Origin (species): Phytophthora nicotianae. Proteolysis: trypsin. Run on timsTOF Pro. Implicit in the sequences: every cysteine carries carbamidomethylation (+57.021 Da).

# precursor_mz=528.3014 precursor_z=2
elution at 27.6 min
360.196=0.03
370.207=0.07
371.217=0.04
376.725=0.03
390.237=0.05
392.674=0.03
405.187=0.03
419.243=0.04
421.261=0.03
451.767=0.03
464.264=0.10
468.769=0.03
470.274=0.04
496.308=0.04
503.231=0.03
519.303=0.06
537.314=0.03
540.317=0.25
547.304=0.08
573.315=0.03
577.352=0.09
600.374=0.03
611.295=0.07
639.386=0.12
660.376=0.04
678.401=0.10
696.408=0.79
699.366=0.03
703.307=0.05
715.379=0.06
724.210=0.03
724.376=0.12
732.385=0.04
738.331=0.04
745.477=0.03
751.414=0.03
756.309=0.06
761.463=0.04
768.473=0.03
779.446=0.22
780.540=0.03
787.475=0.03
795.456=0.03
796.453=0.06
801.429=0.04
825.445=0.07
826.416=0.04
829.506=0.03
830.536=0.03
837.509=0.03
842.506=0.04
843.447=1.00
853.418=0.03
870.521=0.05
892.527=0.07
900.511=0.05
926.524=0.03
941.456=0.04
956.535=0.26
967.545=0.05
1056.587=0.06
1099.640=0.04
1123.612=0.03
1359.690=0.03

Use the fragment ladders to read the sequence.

Precursor: m/z 528.3014; charge: 2+; neutral mass: 1054.588 Da.

The y-ion series, read from the C-terminus, with a start of 19.018 (water plus a proton):
y(n) 370.207: +351.189 = a gap that this step does not resolve
y(n) 540.317: +170.110 = maybe A + V, or G + L/I; order not shown
y(n) 639.386: +99.069 = V
y(n) 696.408: +57.022 = G
y(n) 843.447: +147.039 = M(+15.99)
y(n) 956.535: +113.088 = L/I
MH+ minus the last y ion: 99.06 = V

b series from the N-terminal end, starting value H+ (1.007):
b(n) 360.196: +359.189 = a gap that this step does not resolve
b(n) 573.315: +213.119 = maybe G + R, or N + V; order not shown

Given the precursor mass, the b ion at 573.315 and the y ion at 540.317 break bonds that are 57.03 apart: G
Given the precursor mass, the b ion at 573.315 and the y ion at 370.207 break bonds that are 113.08 apart: L/I

These steps get as far as VLM(ox)GVGL[gap 351.189], leaving the gaps open. Any L could be I.

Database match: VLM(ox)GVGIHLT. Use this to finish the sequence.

HLT weighs 351.191, for the gap of 351.189.
Calculated mass 1054.585 Da; observed 1054.588 Da.

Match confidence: 99%
Peaks accounted for: 360.196 -> b3 | 370.207 -> y3 | 421.261 -> int. GIHL | 468.769 -> b9(2+) | 519.303 -> precursor-18(2+) | 540.317 -> y5 | 573.315 -> b6 | 639.386 -> y6 | 678.401 -> y7-18 | 696.408 -> y7 | 779.446 -> y8-64 | 825.445 -> y8-18 | 843.447 -> y8 | 892.527 -> y9-64 | 956.535 -> y9